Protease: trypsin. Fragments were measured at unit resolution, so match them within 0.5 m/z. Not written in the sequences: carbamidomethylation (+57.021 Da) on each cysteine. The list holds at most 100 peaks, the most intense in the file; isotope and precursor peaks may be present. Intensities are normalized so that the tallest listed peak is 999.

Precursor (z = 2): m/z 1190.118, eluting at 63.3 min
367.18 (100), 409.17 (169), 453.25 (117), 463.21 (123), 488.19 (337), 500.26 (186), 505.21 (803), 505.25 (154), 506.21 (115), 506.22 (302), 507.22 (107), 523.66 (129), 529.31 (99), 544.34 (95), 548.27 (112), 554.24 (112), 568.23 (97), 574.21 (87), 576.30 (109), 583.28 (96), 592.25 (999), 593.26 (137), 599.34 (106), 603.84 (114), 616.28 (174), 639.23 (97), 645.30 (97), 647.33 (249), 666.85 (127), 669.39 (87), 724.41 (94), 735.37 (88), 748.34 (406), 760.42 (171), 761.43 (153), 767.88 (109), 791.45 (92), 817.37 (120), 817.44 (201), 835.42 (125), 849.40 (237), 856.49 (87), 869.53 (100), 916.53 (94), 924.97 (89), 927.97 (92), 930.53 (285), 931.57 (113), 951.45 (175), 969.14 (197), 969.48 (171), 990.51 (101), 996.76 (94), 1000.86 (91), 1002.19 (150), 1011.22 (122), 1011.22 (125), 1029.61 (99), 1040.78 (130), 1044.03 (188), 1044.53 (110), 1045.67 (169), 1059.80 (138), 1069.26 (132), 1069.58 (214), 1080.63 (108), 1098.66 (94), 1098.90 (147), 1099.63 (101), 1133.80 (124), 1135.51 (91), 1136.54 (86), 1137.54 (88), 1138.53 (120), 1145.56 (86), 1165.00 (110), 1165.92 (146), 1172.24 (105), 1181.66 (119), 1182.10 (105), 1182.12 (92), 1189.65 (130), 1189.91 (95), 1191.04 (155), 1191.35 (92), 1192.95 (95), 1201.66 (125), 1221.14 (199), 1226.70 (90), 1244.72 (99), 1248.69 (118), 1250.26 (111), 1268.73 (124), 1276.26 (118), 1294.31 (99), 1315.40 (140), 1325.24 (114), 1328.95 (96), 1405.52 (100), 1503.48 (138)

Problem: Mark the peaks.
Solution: 505.21 -> y4; 592.25 -> y5 +S; 748.34 -> y7 +GV; 849.40 -> y8 +T; 1135.51 -> y11 +ANT; 500.26 -> b5; 647.33 -> b6 +F; 760.42 -> b7 +L; 817.44 -> b8 +G; 930.53 -> b9 +L; 1029.61 -> b10 +V; 1244.72 -> b12 +SQ; 488.19 -> y4-NH3; 574.21 -> y5-H2O; 1098.66 -> b11-H2O; 1226.70 -> b12-H2O; 593.26 -> y5 isotope; 931.57 -> b9 isotope

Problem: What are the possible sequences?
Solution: LAMIAFLGLVSQANTTGVSPFQN
Confidence in the match: very strong

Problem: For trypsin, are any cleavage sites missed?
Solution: No missed cleavages.

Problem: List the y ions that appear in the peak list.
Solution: y4, y5, y7, y8 and y11.

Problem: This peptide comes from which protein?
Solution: Chloroplast light-harvesting complex I protein (Lhca10, A8HPE4), residues 28 to 50 (shared; other genes: 1).

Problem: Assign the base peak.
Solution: For m/z 592.25, the assignment is y5: the last 5 residues (SPFQN), charge 1+.